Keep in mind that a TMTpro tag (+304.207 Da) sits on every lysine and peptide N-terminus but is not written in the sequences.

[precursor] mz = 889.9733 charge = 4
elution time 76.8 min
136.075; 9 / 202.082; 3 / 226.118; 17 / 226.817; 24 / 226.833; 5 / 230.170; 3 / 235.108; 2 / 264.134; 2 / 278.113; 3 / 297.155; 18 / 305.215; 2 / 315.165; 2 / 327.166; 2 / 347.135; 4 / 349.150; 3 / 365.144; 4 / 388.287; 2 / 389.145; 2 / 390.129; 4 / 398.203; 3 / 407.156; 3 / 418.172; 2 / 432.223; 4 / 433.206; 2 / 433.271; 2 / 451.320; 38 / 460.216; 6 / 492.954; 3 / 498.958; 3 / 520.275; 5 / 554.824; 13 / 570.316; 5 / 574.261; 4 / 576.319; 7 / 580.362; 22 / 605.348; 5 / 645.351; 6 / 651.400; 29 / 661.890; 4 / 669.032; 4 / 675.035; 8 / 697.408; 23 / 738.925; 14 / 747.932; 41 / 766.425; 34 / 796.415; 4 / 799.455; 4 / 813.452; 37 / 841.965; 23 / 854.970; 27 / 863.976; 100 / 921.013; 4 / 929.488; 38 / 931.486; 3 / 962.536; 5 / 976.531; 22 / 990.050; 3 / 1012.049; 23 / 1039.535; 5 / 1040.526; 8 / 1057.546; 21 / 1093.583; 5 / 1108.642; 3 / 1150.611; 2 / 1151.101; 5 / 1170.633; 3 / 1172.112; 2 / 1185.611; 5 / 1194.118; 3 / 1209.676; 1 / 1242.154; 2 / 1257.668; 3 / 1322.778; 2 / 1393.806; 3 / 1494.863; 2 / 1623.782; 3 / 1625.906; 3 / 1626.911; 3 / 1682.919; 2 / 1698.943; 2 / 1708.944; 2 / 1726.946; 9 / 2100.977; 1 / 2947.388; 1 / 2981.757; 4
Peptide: GAPRPLPDTLATMTPQAYNSIQYDAEK
Chance of being right: 0.99
Could also be: nothing close
Elemental formula: C145[13C]14H252N36[15N]4O49S; Precursor error: +3.2 ppm; Residues the ladder does not order: G1-A2, P3-D8, P15-Q16
Identified fragments:
451.320 y1 +K
580.362 y2 +E
651.400 y3 +A
766.425 y4 +D
929.488 y5 +Y
1057.546 y6 +Q
1170.633 y7 +I
1257.668 y8 +S
433.271 b2 +GA
1108.642 b8
554.824 b8^2
605.348 b9^2 +T
1322.778 b10 +L
661.890 b10^2
1393.806 b11 +A
697.408 b11^2
1494.863 b12 +T
747.932 b12^2
1625.906 b13 +M
813.452 b13^2
1726.946 b14 +T
863.976 b14^2
976.531 b16^2 +PQ
1012.049 b17^2 +A
1093.583 b18^2 +Y
1150.611 b19^2 +N
1194.118 b20^2 +S
1039.535 y6-H2O
1040.526 y6-NH3
520.275 y6-H2O^2
738.925 b12-H2O^2
1708.944 b14-H2O
854.970 b14-H2O^2
1185.611 b20-NH3^2
1242.154 b21-NH3^2
1698.943 a14
202.082 int NS
226.118 int PQ
235.108 int AY
278.113 int YN
297.155 int PQA
315.165 int NSI
327.166 int TPQ
347.135 int YNS-H2O
349.150 int AYN
365.144 int YNS
398.203 int TPQA
407.156 int QYD
460.216 int PQAY
574.261 int PQAYN
136.075 imm Y
305.215 tag ion
1626.911 b13 13C

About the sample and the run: Protease used: trypsin. Data were collected on Orbitrap Fusion Lumos.